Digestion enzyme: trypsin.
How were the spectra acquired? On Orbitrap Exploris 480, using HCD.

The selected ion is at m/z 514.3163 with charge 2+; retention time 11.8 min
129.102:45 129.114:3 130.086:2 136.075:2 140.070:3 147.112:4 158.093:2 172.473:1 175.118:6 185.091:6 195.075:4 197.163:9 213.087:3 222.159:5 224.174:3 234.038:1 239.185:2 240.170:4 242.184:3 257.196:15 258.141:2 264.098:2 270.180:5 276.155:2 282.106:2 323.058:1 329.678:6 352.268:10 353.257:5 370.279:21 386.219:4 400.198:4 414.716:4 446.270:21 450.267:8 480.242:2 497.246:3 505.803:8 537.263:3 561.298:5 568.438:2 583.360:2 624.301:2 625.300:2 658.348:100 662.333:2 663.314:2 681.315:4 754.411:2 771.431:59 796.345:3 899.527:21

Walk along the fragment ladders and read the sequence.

Precursor neutral mass is 1026.618 Da (m/z 514.3163, charge state 2+).

y ladder, read from the C-terminal end, beginning with water plus a proton (19.018):
y1 175.118: +156.100 = R
y(n) 446.270: +271.152 = a gap, left open
y(n) 561.298: +115.028 = D
y(n) 658.348: +97.050 = P
y(n) 771.431: +113.083 = L/I
y(n) 899.527: +128.096 = K
MH+ - last y ion: 128.10 = K

The b series is read from the N-terminus and starts from a proton (1.007):
b2 257.196: +256.189 = perhaps K + K
b3 370.279: +113.083 = L/I

That gives KKLPD<271.152>R; these steps do not settle the rest. Read L as L or I.

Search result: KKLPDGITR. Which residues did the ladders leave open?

271.152: GIT, 271.153 by calculation
Whole peptide: calculated 1026.619 Da, measured 1026.618.

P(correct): 99%
Identified fragments: imm. R at 129.114, y1-NH3+ at 158.093, y1+ at 175.118, internal-PD-CO at 185.091, internal-PD at 213.087, b2-H2O+ at 239.185, b2-NH3+ at 240.170, internal-KL at 242.184, b2+ at 257.196, y6++ at 329.678, b3-H2O+ at 352.268, b3+ at 370.279, y7++ at 386.219, y4+ at 446.270, y8++ at 450.267, prec-NH3++ at 505.803, y5+ at 561.298, y6+ at 658.348, y7-NH3+ at 754.411, y7+ at 771.431, y8+ at 899.527